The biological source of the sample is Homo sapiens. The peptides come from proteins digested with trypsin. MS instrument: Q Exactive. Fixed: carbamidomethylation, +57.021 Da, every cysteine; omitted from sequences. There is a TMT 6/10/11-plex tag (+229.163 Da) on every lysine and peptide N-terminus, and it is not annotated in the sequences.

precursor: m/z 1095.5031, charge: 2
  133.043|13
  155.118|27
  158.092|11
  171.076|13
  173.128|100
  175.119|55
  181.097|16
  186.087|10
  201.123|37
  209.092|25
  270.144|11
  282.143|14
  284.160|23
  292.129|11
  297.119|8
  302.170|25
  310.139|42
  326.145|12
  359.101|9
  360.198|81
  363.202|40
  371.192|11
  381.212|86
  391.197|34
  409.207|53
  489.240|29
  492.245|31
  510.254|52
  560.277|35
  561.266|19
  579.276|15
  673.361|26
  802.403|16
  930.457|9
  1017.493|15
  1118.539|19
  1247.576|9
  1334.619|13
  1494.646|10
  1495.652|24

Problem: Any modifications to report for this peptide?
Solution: Yes. Mods: phosphorylation on T2.

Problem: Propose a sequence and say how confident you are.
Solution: VT[+79.9663]SVCSETSQELAEGQR
Conf.: highly likely
Lower-ranked matches: VTS[+79.9663]VCSETSQELAEGQR (less likely)
The peaks do not settle the modification site.

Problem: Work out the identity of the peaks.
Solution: y3 (360.20); y1 (175.12); b2 (510.25); y5 (560.28); b2-H2O (492.25); y4 (489.24); y6 (673.36); y10 (1118.54); y7 (802.40); y9 (1017.49); b3-H2O (579.28); imm. C(cam) (133.04); y12 (1334.62); y1-NH3 (158.09); internal QEL (371.19); y13 (1494.65); y8 (930.46); y11 (1247.58)

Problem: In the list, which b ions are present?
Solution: b2.

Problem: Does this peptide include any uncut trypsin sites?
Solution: Zero missed sites.